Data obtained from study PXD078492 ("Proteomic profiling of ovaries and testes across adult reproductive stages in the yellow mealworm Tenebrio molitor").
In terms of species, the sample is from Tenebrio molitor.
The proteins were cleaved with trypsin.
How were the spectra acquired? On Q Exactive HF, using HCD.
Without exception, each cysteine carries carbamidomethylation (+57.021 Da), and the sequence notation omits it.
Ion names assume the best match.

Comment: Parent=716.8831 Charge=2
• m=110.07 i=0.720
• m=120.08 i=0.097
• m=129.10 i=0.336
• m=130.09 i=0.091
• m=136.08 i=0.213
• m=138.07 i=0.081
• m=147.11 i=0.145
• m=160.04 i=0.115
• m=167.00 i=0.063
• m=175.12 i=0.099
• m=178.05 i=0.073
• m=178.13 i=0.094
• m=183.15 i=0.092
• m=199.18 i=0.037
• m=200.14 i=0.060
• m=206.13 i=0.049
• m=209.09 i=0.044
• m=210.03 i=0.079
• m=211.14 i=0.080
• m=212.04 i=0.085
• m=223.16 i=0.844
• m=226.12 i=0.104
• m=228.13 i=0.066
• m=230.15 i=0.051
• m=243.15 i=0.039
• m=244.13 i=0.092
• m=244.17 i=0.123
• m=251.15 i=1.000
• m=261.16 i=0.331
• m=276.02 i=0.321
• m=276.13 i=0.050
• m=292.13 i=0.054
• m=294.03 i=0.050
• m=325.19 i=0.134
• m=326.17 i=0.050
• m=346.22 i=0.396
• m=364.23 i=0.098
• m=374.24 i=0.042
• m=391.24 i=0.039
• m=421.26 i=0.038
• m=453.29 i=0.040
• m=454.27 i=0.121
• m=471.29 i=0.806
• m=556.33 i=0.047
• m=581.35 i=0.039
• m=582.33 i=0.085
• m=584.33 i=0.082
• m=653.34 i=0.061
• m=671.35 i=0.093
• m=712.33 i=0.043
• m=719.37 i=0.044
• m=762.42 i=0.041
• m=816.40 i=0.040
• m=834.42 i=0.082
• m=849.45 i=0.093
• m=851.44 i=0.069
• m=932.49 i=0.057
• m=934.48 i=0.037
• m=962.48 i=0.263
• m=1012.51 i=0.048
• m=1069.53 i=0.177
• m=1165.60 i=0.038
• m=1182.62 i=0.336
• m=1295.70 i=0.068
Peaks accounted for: y(1) +K (147.11), y(2) +N (261.16), y(3) +L (374.24), y(4) +P (471.29), y(6) +YQ (762.42), y(7) +S (849.45), y(8) +Y (1012.51), y(9) +G (1069.53), y(10) +L (1182.62), y(11) +L (1295.70), b(2) +HL (251.15), b(3) +L (364.23), b(5) +GY (584.33), b(6) +S (671.35), b(7) +Y (834.42), b(8) +Q (962.48), y(1)-H2O (129.10), y(1)-NH3 (130.09), y(2)-H2O (243.15), y(2)-NH3 (244.13), y(4)-NH3 (454.27), y(5)-NH3 (582.33), y(10)-NH3 (1165.60), b(3)-H2O (346.22), b(6)-H2O (653.34), b(7)-H2O (816.40), a(2) (223.16), a(8) (934.48), internal PL-CO (183.15), internal LN-CO (200.14), internal PL (211.14), internal QP (226.12), internal LN (228.13), internal YQ (292.13), internal PLN (325.19), imm. H (110.07), imm. Y (136.08)
Plausible peptides:
#1 HLLGYSYQPLNK | secure
Modifications: none | Elemental formula: C67H101N17O18 | Monoisotopic mass: 1431.7510 Da | Explained intensity: 79% | Bonds covered: 11 of 11 | From protein: Uncharacterized protein (GEV33_014425, A0A8J6H507) | Species: Tenebrio molitor